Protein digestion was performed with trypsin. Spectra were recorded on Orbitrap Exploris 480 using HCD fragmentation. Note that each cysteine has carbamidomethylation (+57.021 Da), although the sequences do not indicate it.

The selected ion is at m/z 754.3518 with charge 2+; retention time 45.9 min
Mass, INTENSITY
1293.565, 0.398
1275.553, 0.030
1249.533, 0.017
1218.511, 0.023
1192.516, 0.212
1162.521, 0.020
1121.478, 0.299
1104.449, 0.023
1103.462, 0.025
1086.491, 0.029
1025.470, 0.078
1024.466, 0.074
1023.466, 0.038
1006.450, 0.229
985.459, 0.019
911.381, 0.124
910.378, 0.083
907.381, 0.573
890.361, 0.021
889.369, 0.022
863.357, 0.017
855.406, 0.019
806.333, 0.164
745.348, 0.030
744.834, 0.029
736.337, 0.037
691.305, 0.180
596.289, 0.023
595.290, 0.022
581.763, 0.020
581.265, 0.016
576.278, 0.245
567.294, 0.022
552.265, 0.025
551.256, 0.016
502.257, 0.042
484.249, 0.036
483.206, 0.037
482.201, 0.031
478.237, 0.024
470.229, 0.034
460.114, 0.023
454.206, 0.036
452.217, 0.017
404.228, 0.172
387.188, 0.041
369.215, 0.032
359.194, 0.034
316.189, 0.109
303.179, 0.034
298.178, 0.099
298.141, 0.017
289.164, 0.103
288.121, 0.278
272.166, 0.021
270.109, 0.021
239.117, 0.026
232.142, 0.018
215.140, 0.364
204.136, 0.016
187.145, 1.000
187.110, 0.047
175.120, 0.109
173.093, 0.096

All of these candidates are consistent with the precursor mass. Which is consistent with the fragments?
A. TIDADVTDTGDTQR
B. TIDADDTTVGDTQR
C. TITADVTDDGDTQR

Option C: TITADVTDDGDTQR. A count of matched b and y ions gives 7 for A, 7 for B and 14 for C.

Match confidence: 99%
Assignments:
173.093	internal TA
175.120	y1+
187.145	a2+
215.140	b2+
270.109	internal TAD-H2O
288.121	internal TAD
298.178	b3-H2O+
303.179	y2+
316.189	b3+
369.215	b4-H2O+
387.188	internal TADV
404.228	y3+
484.249	b5-H2O+
502.257	b5+
576.278	y5+
691.305	y6+
745.348	precursor-H2O++
806.333	y7+
889.369	y8-H2O+
890.361	y8-NH3+
907.381	y8+
1006.450	y9+
1103.462	y10-H2O+
1104.449	y10-NH3+
1121.478	y10+
1192.516	y11+
1275.553	y12-H2O+
1293.565	y12+